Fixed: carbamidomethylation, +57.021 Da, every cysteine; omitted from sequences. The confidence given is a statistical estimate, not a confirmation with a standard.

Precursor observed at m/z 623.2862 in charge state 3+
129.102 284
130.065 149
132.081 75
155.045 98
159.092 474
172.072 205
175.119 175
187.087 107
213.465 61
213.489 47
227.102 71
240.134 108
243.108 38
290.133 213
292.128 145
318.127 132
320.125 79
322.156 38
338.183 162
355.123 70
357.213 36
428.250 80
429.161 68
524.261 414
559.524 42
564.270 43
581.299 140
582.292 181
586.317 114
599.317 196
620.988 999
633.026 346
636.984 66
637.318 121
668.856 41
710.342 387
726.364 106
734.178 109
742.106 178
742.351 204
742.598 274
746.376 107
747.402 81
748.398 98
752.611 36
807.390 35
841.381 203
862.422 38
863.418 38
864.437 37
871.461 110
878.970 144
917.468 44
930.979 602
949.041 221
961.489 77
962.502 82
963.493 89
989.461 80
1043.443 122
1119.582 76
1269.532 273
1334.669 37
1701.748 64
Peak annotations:
- 175.12: y1
- 338.18: y2
- 524.26: y3
- 710.34: y4
- 841.38: y5
- 1043.44: y7
- 1269.53: y9
- 172.07: b2
- 243.11: b3
- 599.32: b6
- 155.05: b2-NH3
- 355.12: b4-NH3
- 581.30: b6-H2O
- 582.29: b6-NH3
- 807.39: b8-H2O
- 357.21: int(EKV)
- 428.25: int(AEKV)
- 429.16: int(PESD)
- 159.09: imm W
Proposed sequence: GNAEKVPESDMWWYR, 0.99
Chemical formula: C84H118N22O25S; Calculated mass: 1866.8359 Da; Precursor mass error: +0.5 ppm; Bond coverage: 9 of 14; Protein match: Alpha-2-macroglobulin (DPMN_107739, A0A9D4K7I7); Location: 1330-1344; Species: Dreissena polymorpha; Measured neutral mass: 1866.837 Da; Stretches of unproven order: G1-N2, E4-V6, P7-E8, S9-D10

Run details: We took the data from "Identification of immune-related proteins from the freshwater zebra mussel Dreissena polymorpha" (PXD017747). The analysed material came from Dreissena polymorpha. For digestion, trypsin was used. Acquired on Q Exactive HF.